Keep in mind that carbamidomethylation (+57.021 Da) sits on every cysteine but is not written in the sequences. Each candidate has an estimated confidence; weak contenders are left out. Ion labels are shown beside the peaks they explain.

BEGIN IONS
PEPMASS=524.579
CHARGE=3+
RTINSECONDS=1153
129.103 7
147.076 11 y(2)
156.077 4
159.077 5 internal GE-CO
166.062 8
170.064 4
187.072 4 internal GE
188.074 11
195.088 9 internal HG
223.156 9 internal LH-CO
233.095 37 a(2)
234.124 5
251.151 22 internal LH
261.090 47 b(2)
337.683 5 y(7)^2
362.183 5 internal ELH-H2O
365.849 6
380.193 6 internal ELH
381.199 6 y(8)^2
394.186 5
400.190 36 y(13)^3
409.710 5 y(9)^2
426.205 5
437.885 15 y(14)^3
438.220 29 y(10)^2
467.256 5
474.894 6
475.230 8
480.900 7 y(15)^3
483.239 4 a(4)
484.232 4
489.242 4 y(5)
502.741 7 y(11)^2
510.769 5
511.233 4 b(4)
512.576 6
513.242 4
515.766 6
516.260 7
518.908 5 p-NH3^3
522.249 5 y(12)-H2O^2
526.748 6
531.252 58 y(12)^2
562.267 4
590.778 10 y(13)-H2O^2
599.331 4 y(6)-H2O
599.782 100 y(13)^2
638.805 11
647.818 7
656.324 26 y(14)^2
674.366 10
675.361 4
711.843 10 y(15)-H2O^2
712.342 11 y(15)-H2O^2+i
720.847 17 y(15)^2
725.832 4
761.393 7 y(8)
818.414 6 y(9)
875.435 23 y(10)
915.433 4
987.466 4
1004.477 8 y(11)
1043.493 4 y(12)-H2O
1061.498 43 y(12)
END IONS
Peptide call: MELHGEGGSGKRGEAG
Confidence in the match: secure
Runners-up: none found
Modified residues: none | Explained intensity: 80% | Source protein: Small ribosomal subunit protein eS1 (LOC113498677, A0A7E5W2S7) | Specificity: one end was not made by the enzyme | Order not shown by the fragments: G10-K11, R12-E14, A15-G16

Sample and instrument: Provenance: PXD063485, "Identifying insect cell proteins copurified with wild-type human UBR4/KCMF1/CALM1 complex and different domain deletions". This sample is of Trichoplusia ni origin. Recorded for this sample: strain: High Five cells; material: purified recombinant human UBR4/KCMF1/CALM1 complex with copurified insect proteins; extract: HisTrap affinity and size-exclusion purification. The protein sample was treated with Asp-N for digestion. The measurements used Orbitrap Exploris 480 as the mass spectrometer and HCD for fragmentation.